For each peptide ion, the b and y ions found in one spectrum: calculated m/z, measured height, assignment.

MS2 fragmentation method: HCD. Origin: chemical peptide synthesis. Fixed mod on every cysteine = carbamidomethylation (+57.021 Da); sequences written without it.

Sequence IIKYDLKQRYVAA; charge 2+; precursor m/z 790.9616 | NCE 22
355.270  4 b_3, 518.334  4 b_4,
579.325  7 y_5, 579.853  6 b_9^2,
613.830  4 y_10^2, 633.361  10 b_5,
661.385  11 b_10^2, 677.878  41 y_11^2,
707.383  8 y_6, 710.919  100 b_11^2,
734.420  6 y_12^2, 746.438  68 b_12^2,
746.445  68 b_6, 835.478  7 y_7,
874.540  6 b_7, 948.562  7 y_8,
1063.589  7 y_9, 1226.653  15 y_10,
1354.748  6 y_11

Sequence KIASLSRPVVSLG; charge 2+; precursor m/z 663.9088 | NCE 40
189.123  8 y_2, 242.186  9 b_2,
276.155  1 y_3, 313.223  4 b_3,
400.255  1 b_4, 476.801  2 b_9^2,
526.335  2 b_10^2, 569.851  2 b_11^2,
571.345  6 y_6, 727.446  4 y_7,
756.473  3 b_7, 814.478  18 y_8,
853.525  2 b_8, 927.562  12 y_9,
952.594  3 b_9, 1014.594  28 y_10,
1051.662  2 b_10, 1085.631  100 y_11,
1138.694  3 b_11, 1198.715  27 y_12

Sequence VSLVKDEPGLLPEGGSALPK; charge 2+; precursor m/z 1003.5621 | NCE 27
147.113  4 y_1, 187.108  3 b_2,
244.166  71 y_2, 300.192  26 b_3,
357.250  8 y_3, 399.260  24 b_4,
428.287  3 y_4, 527.355  5 b_5,
572.340  2 y_6, 629.362  13 y_7,
642.382  31 b_6, 746.406  3 b_15^2,
758.404  2 y_8, 771.425  75 b_7,
789.922  2 b_16^2, 804.436  42 y_16^2,
825.441  6 b_17^2, 853.970  18 y_17^2,
855.457  79 y_9, 868.477  4 b_8,
881.983  8 b_18^2, 910.512  13 y_18^2,
925.499  2 b_9, 954.028  7 y_19^2,
968.541  25 y_10, 1038.583  17 b_10,
1081.625  5 y_11, 1138.647  7 y_12,
1151.667  47 b_11, 1235.699  100 y_13,
1364.742  26 y_14, 1377.762  4 b_13,
1479.769  33 y_15, 1607.864  16 y_16,
1649.875  5 b_17, 1706.932  2 y_17,
1762.958  18 b_18

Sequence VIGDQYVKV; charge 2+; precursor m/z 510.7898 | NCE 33
118.086  2 y_1, 213.160  23 b_2,
246.181  35 y_2, 270.181  1 b_3,
345.250  14 y_3, 461.256  3 y_8^2,
508.313  8 y_4, 636.372  10 y_5,
676.330  6 b_6, 751.398  4 y_6,
808.420  100 y_7, 921.504  21 y_8

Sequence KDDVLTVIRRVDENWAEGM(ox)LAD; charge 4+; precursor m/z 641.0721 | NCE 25
134.045  5 y_1, 205.082  11 y_2,
244.129  1 b_2, 318.166  2 y_3,
359.156  1 b_3, 470.940  1 b_12^3,
613.995  1 b_15^3, 637.674  3 b_16^3,
680.688  5 b_17^3, 699.696  28 b_18^3,
705.907  1 b_12^2, 748.707  100 b_19^3,
761.336  1 y_13^2, 786.402  38 b_20^3,
810.081  3 b_21^3, 956.008  1 b_16^2,
1020.529  1 b_17^2, 1049.040  2 b_18^2,
1122.557  5 b_19^2

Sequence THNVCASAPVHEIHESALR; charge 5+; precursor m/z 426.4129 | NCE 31
175.119  19 y_1, 226.616  2 b_4^2,
238.129  5 y_6^3, 239.114  80 b_2,
288.203  5 y_2, 353.157  74 b_3,
356.690  15 y_6^2, 359.240  6 y_3,
364.525  6 y_9^3, 397.547  4 y_10^3,
413.233  6 y_7^2, 429.898  54 y_11^3,
446.272  29 y_4, 452.225  52 b_4,
453.577  14 y_12^3, 477.754  8 y_8^2,
482.588  2 y_13^3, 506.267  2 y_14^3,
546.283  100 y_9^2, 575.315  35 y_5,
595.817  19 y_10^2, 612.256  5 b_5,
644.344  53 y_11^2, 679.862  12 y_12^2,
712.374  36 y_6, 723.378  8 y_13^2,
758.897  1 y_14^2, 825.458  30 y_7,
954.500  26 y_8, 1091.559  12 y_9,
1190.628  3 y_10